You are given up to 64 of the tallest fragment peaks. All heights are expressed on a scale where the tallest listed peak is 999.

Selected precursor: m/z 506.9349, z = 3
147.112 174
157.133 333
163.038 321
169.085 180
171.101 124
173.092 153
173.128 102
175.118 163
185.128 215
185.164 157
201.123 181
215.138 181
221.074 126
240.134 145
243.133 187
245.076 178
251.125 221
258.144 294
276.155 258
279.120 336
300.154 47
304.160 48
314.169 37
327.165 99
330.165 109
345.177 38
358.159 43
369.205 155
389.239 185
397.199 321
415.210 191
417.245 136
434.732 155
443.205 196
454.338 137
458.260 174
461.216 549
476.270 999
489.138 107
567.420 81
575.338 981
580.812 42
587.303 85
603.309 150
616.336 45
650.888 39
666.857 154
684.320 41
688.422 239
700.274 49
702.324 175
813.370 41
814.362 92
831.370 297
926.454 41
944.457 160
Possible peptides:
#1 SKQ(deam)LEDELVSLQ(deam)K - high, 95%
Modified residues: deamidation on Q3 and deamidation on Q12
Precursor mass error: +0.3 ppm
Explained intensity: 51%
Cleavages seen: 10 of 12
Observed mass: 1517.783 Da
Residues whose order the peaks leave open: S1-Q3
Annotated peaks:
| m/z | ion |
|---|---|
| 147.112 | y1 |
| 276.155 | y2 |
| 389.239 | y3 |
| 476.270 | y4 |
| 575.338 | y5 |
| 688.422 | y6 |
| 345.177 | b3 |
| 173.092 | b3^2+ |
| 458.260 | b4 |
| 587.303 | b5 |
| 702.324 | b6 |
| 831.370 | b7 |
| 944.457 | b8 |
| 258.144 | y2-18 |
| 327.165 | b3-18 |
| 684.320 | b6-18 |
| 173.128 | int(SL-28) |
| 201.123 | int(SL) |
| 215.138 | int(Q(deam)L-28) |
| 243.133 | int(Q(deam)L) |
| 245.076 | int(ED) |
| 330.165 | int(SLQ(deam)) |
| 358.159 | int(LED) |

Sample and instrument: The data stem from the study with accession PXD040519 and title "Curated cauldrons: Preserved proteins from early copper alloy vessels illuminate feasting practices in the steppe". The sample originates from Ovis aries. Recorded for this sample: material: food residue from copper-alloy cauldron; setting: archaeological burial context; site: Inozemtsevo cauldron. The protease here was trypsin. Which instrument? Q Exactive.